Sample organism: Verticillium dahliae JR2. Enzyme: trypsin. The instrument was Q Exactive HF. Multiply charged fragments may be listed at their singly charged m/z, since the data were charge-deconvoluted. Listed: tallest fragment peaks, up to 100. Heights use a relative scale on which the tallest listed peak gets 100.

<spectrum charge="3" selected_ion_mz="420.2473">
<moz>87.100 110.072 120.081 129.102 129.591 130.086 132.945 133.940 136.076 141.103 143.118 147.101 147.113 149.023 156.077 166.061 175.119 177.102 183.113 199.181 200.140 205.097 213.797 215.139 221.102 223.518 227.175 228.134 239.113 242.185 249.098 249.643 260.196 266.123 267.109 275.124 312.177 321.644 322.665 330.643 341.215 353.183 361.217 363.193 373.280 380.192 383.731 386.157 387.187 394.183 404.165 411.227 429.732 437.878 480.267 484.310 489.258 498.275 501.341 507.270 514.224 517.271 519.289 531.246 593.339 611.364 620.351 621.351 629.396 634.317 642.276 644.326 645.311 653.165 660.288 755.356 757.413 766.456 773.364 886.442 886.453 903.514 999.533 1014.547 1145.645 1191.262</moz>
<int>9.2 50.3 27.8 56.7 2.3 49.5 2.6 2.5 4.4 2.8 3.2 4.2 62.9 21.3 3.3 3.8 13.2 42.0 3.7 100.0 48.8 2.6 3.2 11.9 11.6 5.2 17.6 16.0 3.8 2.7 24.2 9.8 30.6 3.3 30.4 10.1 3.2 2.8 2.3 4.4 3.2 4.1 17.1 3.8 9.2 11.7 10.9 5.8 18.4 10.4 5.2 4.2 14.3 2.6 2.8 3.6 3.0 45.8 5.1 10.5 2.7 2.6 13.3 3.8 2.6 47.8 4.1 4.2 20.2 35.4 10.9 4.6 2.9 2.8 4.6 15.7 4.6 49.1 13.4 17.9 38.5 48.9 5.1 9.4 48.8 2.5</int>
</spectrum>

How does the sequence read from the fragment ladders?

Precursor at m/z 420.2473 and 3+, hence neutral mass 1257.720 Da.

y series, C-terminal end first, starting from the mass of water plus a proton (19.018):
y1 147.113: +128.095 = K
y2 260.196: +113.083 = L/I
y3 373.280: +113.084 = L/I
y4 501.341: +128.061 = Q
y5 629.396: +128.055 = Q
y6 766.456: +137.060 = H
y7 903.514: +137.058 = H
y9 1145.645: +242.131 = maybe E + L/I, or K + N; order not shown
Subtract the last y ion from the whole peptide (MH+): 113.08 = L/I

b series | from N-terminus | start H+ (1.007):
b2 227.175: +226.168 = maybe L/I + L/I
b ion 886.453: +659.278 = an open gap
b ion 999.533: +113.080 = L/I
(MH+ - H2O) less the final b ion: 241.18 = maybe K + L/I; order not shown

Between the cleavages of b 227.175 and y 1145.645, by the precursor mass: 113.09 = L/I
Between the cleavages of b 227.175 and y 903.514, by the precursor mass: 129.05 = E

The peptide LLEHHQQLIK is the match, with a theoretical mass of 1257.719 Da. Note that the steps do not separate L from I.

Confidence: 99%
What each peak is: {"199.18": "a2", "147.11": "y1", "129.10": "y1-18", "110.07": "immonium H", "130.09": "y1-17", "766.46": "y6", "903.51": "y7", "1145.65": "y9", "886.45": "b7", "260.20": "y2", "267.11": "int. EH", "249.10": "int. EH-18", "629.40": "y5", "227.18": "b2", "380.19": "int. LEH", "383.73": "y6(2+)", "507.27": "int. HQQL", "394.18": "int. HQQ", "275.12": "int. HH", "1014.55": "y8-18", "373.28": "y3", "386.16": "int. EHH-18", "404.17": "int. EHH", "999.53": "b8", "501.34": "y4", "239.11": "int. EH-28", "484.31": "y4-17", "266.12": "int. HQ", "242.19": "y2-18"}